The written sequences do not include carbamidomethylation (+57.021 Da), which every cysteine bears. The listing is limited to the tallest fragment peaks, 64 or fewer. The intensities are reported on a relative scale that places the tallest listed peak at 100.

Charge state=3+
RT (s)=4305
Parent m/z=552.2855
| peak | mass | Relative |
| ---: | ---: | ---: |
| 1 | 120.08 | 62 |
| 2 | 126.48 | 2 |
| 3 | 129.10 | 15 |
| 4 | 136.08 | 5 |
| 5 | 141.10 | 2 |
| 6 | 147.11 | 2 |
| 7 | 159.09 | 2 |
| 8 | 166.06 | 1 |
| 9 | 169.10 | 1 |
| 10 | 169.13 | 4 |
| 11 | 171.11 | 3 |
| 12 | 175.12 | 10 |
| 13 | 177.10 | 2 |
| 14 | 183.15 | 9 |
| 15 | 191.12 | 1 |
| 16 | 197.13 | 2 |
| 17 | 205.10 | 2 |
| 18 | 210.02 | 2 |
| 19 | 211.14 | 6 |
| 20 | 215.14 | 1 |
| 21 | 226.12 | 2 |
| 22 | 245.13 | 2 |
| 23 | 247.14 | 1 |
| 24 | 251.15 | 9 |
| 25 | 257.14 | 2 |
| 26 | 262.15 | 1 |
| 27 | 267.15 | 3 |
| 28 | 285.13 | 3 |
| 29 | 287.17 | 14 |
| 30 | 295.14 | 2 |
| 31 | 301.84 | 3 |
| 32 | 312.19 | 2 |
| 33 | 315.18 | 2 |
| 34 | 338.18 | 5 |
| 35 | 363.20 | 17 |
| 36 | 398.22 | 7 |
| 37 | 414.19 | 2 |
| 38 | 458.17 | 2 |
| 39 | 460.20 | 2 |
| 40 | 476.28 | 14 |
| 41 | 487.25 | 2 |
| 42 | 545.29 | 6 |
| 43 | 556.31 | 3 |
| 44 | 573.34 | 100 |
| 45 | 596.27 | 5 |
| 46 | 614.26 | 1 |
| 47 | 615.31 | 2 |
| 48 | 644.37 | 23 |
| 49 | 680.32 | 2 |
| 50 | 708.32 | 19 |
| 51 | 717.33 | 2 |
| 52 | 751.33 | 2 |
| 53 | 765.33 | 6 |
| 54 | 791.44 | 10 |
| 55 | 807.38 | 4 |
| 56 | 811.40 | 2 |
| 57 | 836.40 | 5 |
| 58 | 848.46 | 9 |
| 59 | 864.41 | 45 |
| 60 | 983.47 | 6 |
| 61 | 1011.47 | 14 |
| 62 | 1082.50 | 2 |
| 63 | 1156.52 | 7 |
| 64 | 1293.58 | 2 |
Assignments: [(175.12, "y1 +R"), (262.15, "y2 +S"), (363.20, "y3 +T"), (476.28, "y4 +L"), (573.34, "y5 +P"), (287.17, "y5^2"), (644.37, "y6 +A"), (791.44, "y7 +F"), (848.46, "y8 +G"), (251.15, "b2 +LH"), (398.22, "b3 +F"), (545.29, "b4 +F"), (708.32, "b5 +M(+31.99)"), (807.38, "b6 +V"), (864.41, "b7 +G"), (1011.47, "b8 +F"), (1082.50, "b9 +A"), (245.13, "y2-17"), (556.31, "y5-17"), (680.32, "a5"), (983.47, "a8"), (141.10, "AP-28 internal"), (169.10, "AP internal"), (177.10, "GF-28 internal"), (183.15, "PL-28 internal"), (197.13, "LT-18 internal"), (205.10, "GF internal"), (211.14, "PL internal"), (215.14, "LT internal"), (257.14, "HF-28 internal"), (267.15, "FF-28 internal"), (285.13, "HF internal"), (295.14, "FF internal"), (312.19, "PLT internal"), (458.17, "FFM(+31.99) internal"), (120.08, "imm F")]
Best hit: LHFFM(+31.99)VGFAPLTSR (0.90)
Mods: dioxidation on M5
Chemical formula: C78H115N19O19S
Explained intensity: 82%
Bonds covered: 12 of 13
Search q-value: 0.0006
Precursor neutral mass: 1653.835 Da
Order not shown by the fragments: L1-H2

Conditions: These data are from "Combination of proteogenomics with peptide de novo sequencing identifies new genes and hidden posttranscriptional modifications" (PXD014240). Taxonomy: Sordaria macrospora. Experimental condition: strain: R19027 (wild type); genotype: wild type; genome: PRJNA391581; material: mycelium; time: 7 days; medium: BMM liquid medium; method: trypsin digestion, pH 8. The peptides result from digestion with trypsin.